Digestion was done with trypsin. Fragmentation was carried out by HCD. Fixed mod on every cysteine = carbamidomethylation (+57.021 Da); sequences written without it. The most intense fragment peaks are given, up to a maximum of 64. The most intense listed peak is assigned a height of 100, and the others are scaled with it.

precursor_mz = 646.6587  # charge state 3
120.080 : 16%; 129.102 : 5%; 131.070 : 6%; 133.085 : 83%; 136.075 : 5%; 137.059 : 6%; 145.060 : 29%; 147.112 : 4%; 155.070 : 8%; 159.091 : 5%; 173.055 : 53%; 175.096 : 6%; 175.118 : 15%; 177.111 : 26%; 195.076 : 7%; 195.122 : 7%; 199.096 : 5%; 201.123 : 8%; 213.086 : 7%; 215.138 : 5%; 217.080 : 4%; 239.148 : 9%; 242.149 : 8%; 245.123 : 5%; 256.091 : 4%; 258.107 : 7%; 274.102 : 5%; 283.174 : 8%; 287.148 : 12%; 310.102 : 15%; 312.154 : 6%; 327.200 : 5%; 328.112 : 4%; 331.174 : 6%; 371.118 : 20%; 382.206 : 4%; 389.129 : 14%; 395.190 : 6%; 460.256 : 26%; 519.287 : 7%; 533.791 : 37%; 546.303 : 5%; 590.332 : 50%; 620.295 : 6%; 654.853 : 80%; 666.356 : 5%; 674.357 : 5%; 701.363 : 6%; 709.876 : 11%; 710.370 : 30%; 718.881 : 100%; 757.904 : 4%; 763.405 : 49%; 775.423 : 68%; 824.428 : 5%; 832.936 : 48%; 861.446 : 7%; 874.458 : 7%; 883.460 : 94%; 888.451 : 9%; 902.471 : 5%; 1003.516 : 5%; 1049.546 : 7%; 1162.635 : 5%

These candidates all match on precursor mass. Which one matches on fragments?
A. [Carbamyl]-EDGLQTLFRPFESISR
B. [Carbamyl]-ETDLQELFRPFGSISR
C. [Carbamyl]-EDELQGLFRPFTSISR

Which one? B, [Carbamyl]-ETDLQELFRPFGSISR. Matched fragment ions of the b and y series: 3 for A, 16 for B and 4 for C.

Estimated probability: 99%
Fragment ions:
m/z 175.118: y1
m/z 519.287: y5
m/z 666.356: y6
m/z 763.405: y7
m/z 382.206: y7++
m/z 460.256: y8++
m/z 533.791: y9++
m/z 590.332: y10++
m/z 654.853: y11++
m/z 718.881: y12++
m/z 775.423: y13++
m/z 832.936: y14++
m/z 883.460: y15++
m/z 173.055: b1
m/z 274.102: b2
m/z 389.129: b3
m/z 245.123: y2-NH3
m/z 1049.546: y9-NH3
m/z 1162.635: y10-NH3
m/z 709.876: y12-H2O++
m/z 710.370: y12-NH3++
m/z 824.428: y14-NH3++
m/z 874.458: y15-H2O++
m/z 256.091: b2-H2O
m/z 371.118: b3-H2O
m/z 145.060: a1
m/z 201.123: SI internal
m/z 217.080: TD internal
m/z 242.149: LQ internal
m/z 258.107: QE internal
m/z 546.303: ELFR internal
m/z 120.080: imm(F)